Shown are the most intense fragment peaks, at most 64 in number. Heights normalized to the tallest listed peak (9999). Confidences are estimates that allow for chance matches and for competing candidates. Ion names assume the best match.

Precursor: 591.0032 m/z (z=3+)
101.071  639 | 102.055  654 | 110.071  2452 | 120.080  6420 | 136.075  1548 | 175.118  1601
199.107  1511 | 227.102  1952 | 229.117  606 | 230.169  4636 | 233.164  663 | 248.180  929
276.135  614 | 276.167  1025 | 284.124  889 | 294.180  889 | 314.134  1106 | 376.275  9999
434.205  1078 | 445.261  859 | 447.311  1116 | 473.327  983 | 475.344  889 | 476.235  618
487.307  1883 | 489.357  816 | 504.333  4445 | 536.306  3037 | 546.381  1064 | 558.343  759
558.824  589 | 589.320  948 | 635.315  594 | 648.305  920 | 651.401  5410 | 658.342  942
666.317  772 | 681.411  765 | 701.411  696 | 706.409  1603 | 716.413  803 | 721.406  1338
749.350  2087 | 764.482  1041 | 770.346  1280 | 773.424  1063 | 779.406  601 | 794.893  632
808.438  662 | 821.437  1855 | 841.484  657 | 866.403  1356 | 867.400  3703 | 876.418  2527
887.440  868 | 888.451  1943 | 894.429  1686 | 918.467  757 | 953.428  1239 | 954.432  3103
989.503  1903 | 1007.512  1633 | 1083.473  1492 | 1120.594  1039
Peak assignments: 376.275 y(1) | 120.080 imm(F) | 651.401 y(3) | 230.169 whole tag | 504.333 y(2) | 876.418 b(9)-H2O | 110.071 imm(H) | 989.503 b(10)-H2O | 487.307 y(2)-NH3 | 894.429 b(9) | 1007.512 b(10) | 314.134 int(DPT) | 764.482 y(4) | 1120.594 b(11) | 101.071 imm(Q) | 229.117 b(2) | 635.315 b(6)
Proposed peptides: {"LDPTHASATLLFQK(tmt)": "99%"}
Chemical formula: C78[13C]4H132N19[15N]O23
Theoretical neutral mass: 1769.9879 Da
Error: -0.1 ppm
Explained intensity: 46%
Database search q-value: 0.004
From protein: Xanthine dehydrogenase/oxidase (XDH, Q9MYW6)
Residues: 537-550
Observed mass: 1769.988 Da

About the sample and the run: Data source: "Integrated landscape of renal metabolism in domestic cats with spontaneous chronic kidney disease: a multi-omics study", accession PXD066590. The sample material stems from Felis catus. Recorded for this sample: material: kidney cortex. enzyme=trypsin. The measurements were made on Orbitrap Fusion Lumos.